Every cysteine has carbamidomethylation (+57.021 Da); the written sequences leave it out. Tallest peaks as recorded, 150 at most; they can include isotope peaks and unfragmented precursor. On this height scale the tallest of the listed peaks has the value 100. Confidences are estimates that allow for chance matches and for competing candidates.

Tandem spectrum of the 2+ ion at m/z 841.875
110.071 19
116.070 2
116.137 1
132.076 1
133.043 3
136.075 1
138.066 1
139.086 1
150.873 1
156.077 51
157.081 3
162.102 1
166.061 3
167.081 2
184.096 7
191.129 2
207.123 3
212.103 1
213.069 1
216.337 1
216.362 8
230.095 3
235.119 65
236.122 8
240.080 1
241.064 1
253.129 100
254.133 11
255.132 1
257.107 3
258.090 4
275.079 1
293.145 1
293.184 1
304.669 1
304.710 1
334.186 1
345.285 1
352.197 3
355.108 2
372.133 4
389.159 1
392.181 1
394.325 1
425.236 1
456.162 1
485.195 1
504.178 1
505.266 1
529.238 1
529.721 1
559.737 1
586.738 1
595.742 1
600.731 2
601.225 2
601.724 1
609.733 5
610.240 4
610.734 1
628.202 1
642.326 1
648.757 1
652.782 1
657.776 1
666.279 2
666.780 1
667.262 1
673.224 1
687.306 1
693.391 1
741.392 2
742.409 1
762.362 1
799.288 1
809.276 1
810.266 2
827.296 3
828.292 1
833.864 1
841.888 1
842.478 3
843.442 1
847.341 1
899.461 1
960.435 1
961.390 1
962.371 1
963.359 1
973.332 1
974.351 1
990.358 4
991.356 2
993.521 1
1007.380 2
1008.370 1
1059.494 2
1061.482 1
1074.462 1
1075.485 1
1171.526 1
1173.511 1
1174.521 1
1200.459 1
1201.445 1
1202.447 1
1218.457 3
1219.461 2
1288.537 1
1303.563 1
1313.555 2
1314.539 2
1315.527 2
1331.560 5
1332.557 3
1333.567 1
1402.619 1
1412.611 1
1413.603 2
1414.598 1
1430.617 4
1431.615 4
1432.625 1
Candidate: CPNCGTHYK[Succinyl]LVPH (0.90)
Mods: succinylation on K9
Explained intensity: 80%
Neutral mass: 1681.735 Da
Cleavage: one end was not made by the enzyme
Residues whose order the peaks leave open: C1-P2, C4-T6
Assignments:
253.129 y2
235.119 y2-H2O
156.077 y1
110.071 imm H
254.133 y2 iso1
236.122 y2-H2O iso1
609.733 b9^2+
1331.560 b10
372.133 b3
258.090 b2
990.358 b8
1430.617 b11
1431.615 b11 iso1
610.240 b9^2+ iso1
133.043 a1
352.197 y3
1218.457 b9
157.081 y1 iso1
1332.557 b10 iso1
827.296 b7
230.095 a2
1219.461 b9 iso1
666.279 b10^2+
355.108 b3-NH3
991.356 b8 iso1
1413.603 b11-NH3
601.225 b9-NH3^2+
600.731 b9-H2O^2+
810.266 b7-NH3
667.262 internal PNCGTH
138.066 y1-H2O
1202.447 b9-NH3 iso1
1432.625 b11 iso2
642.326 internal HYK[Succinyl]L
828.292 b7 iso1
973.332 b8-NH3
529.238 internal HYK[Succinyl]
1333.567 b10 iso2
392.181 internal YK[Succinyl]
1201.445 b9-NH3
1414.598 b11-NH3 iso1
1412.611 b11-H2O
505.266 internal YK[Succinyl]L
240.080 b2-H2O
809.276 b7-H2O
666.780 b10^2+ iso1
275.079 internal NC
601.724 b9-NH3^2+ iso1
993.521 y7
693.391 y5
1200.459 b9-H2O
1402.619 a11
212.103 internal PN
334.186 y3-H2O
136.075 imm Y
456.162 internal CGTH

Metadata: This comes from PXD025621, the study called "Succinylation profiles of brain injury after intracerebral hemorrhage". Material from Mus musculus was analysed. Digestion protease: trypsin. Instrument: Q Exactive HF; fragmentation: HCD.